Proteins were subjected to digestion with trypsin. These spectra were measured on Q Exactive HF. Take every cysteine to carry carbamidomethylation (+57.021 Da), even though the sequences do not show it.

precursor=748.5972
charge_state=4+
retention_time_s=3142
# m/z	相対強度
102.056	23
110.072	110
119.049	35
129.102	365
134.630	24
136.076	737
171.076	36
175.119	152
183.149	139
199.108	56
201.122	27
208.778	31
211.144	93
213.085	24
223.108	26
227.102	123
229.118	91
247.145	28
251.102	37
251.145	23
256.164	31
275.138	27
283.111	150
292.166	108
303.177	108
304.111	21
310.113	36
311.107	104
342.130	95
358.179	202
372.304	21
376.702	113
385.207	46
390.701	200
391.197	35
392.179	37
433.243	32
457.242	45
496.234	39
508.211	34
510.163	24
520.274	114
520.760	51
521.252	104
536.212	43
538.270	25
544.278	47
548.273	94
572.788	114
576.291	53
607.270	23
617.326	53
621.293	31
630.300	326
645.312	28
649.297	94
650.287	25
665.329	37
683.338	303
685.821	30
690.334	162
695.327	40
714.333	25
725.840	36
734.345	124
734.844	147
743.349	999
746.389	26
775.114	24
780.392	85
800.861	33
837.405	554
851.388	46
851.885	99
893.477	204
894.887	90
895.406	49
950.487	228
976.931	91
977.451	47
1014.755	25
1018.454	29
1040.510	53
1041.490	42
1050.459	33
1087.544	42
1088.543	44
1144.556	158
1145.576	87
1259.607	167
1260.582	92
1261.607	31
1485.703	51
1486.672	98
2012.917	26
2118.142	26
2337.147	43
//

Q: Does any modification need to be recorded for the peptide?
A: Yes. Modification list: oxidation on M8 and deamidation on N15.

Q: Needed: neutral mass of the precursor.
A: The m/z less the proton mass (1.00728), all multiplied by 4, is 2990.360 Da.

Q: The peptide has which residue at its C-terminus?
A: Arginine (R)

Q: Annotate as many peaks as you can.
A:
102.056 Imm-E
110.072 Imm-H
136.076 Imm-Y
175.119 y1
183.149 internal PI-28
199.108 internal PE-28
201.122 internal VE-28
211.144 internal PI
223.108 internal YS-28
227.102 internal PE
229.118 internal VE
251.102 internal YS
275.138 b2-17
283.111 internal M[Oxidation]Y-28
292.166 b2
303.177 y2
310.113 internal N[Deamidated]GH
311.107 internal M[Oxidation]Y
342.130 internal DPE
358.179 internal PIM[Oxidation]
390.701 b6(2+)
392.179 internal VEY
520.274 b4
520.760 b8(2+)
536.212 internal PEN[Deamidated]GH
544.278 y8(2+)
572.788 y9(2+)
576.291 y4
630.300 y10(2+)
649.297 internal PEN[Deamidated]GHI
665.329 b5-18
683.338 b5
685.821 y11-18(2+)
690.334 y5
734.345 y12-18(2+)
734.844 y12-17(2+)
743.349 y12(2+)
780.392 b6
800.861 y13(2+)
837.405 y6
851.388 y14(2+)
893.477 b7
950.487 y7
1040.510 b8
1087.544 y8
1088.543 y8 13C
1144.556 y9
1259.607 y10
1485.703 y12

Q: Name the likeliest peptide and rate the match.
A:
- YKVEYPIM[Oxidation]YSTDPEN[Deamidated]GHIFNCIQR (almost certain)

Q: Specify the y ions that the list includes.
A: y1, y2, y4, y5, y6, y7, y8, y9, y10, y12, y13 and y14.

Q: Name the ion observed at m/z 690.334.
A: Peak m/z 690.334 -> y5: the last 5 residues (NCIQR), charge 1+.